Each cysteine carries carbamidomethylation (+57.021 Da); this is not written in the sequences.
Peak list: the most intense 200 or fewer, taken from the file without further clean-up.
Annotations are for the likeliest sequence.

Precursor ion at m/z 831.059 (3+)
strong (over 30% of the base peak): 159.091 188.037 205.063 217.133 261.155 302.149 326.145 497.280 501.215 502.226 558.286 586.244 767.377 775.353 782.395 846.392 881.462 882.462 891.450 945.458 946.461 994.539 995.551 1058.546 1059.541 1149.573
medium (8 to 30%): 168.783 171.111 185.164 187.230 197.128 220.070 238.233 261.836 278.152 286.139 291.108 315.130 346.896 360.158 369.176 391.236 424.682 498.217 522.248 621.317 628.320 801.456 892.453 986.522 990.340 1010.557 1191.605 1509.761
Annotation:
y2: 261.155
y4: 497.280
y5: 628.320
y6: 775.353
y7: 846.392
y8: 945.458
y9: 1058.546
b2: 205.063
y7-CH4SO: 782.395
y8-CH4SO: 881.462
y9-CH4SO: 994.539
b5-CH4SO: 326.145
internal AEN: 315.130
internal MDL: 360.158
y8-CH4SO isotope: 882.462
y8 isotope: 946.461
y9-CH4SO isotope: 995.551
y9 isotope: 1059.541
Interpretation: GM[Oxidation]GGAMDLVASAENIIVAM[Oxidation]MHVNK (0.75); else GM[Oxidation]GGAMDLVASAENIIVAMM[Oxidation]HVNK (0.10)
From protein: Butyryl-CoA:acetate CoA transferase (Fjoh_0887, A5FLJ6) | Protein's organism: Flavobacterium johnsoniae | Precursor neutral mass: 2490.155 Da

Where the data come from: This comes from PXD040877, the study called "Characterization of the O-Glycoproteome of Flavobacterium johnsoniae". Sample origin: Flavobacterium johnsoniae UW101. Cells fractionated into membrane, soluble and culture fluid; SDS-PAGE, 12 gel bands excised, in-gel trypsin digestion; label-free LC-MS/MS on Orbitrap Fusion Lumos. Proteolysis: trypsin. Analysis was carried out on Orbitrap Fusion Lumos.